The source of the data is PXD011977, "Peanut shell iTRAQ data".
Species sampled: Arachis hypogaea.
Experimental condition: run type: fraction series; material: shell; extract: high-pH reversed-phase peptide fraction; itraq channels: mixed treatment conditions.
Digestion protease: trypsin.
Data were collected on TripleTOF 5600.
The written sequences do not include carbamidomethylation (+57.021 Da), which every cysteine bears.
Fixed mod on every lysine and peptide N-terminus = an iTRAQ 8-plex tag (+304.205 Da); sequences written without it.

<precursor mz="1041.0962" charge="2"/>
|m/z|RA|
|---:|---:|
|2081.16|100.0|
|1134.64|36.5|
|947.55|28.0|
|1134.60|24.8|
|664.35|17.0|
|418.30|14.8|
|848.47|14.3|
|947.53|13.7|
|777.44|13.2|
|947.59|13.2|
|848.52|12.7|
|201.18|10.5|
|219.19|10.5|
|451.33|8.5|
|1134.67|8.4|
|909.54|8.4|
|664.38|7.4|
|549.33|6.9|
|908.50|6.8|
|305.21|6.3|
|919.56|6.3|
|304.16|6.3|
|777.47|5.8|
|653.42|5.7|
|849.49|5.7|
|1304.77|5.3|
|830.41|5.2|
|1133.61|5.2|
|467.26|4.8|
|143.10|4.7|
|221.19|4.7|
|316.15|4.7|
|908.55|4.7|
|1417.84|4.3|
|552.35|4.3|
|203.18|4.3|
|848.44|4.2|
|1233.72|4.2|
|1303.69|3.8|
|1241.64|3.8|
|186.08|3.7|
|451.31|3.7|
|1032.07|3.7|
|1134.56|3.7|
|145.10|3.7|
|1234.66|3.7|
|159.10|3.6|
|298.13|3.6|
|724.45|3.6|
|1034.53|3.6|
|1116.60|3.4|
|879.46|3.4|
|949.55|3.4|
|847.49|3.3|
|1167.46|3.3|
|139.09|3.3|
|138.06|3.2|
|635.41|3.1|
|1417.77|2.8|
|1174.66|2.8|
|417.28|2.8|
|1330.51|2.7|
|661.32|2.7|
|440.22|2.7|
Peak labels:
mz,ion
451.33,y1+
653.42,y3+
724.45,y4+
908.55,y6+
1134.64,y8+
1233.72,y9+
1417.84,y11+
418.30,b1+
549.33,b2+
777.44,b4+
848.47,b5+
947.55,b6+
635.41,y3-H2O+
919.56,a6+
1032.07,prec-H2O++
ID: LMDLAVPEPSATTK
Est. probability: 99%
Mods: only the fixed ones; Molecular formula: C78[13C]14H157N21[15N]2O28S; Calculated mass: 2080.1700 Da; Error: +3.8 ppm; Bond coverage: 10 of 13; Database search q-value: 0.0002; Precursor neutral mass: 2080.178 Da